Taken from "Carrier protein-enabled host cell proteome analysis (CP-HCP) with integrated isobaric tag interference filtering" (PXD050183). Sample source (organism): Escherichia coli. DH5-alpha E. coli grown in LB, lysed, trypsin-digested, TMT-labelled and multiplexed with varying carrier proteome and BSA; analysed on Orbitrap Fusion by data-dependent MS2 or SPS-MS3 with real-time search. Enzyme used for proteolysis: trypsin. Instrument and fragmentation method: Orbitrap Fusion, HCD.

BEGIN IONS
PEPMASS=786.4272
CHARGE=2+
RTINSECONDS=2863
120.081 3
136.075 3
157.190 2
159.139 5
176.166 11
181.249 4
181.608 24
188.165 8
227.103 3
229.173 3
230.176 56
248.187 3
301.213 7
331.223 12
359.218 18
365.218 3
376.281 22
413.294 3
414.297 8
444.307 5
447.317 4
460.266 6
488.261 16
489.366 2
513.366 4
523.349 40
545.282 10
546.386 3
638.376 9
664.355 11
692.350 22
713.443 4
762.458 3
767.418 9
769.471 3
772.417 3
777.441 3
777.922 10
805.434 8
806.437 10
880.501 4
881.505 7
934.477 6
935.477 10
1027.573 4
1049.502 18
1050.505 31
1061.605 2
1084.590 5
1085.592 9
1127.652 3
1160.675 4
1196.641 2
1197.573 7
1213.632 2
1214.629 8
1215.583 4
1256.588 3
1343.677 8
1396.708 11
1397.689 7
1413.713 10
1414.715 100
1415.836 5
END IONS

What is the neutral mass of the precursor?
(m/z − 1.00728) × 2 = 1570.840 Da.

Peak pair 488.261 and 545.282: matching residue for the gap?
The observed gap, 57.021, agrees with the residue mass of glycine (G), 57.021.

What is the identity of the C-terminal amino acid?
Lysine, K.

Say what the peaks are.
376.281: y1 +K(tmt) | 523.349: y2 +F | 638.376: y3 +D | 767.418: y4 +E | 880.501: y5 +I | 1027.573: y6 +F | 1084.590: y7 +G | 1213.632: y8 +E | 359.218: b1 +(tmt)-E | 488.261: b2 +E | 545.282: b3 +G | 692.350: b4 +F | 805.434: b5 +I | 934.477: b6 +E | 1049.502: b7 +D | 331.223: a1 | 460.266: a2 | 664.355: a4 | 777.441: a5 | 777.922: prec-17^2 | 120.081: imm. F

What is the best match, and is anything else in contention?
(tmt)-EEGFIEDFK(tmt) (prob. 0.99)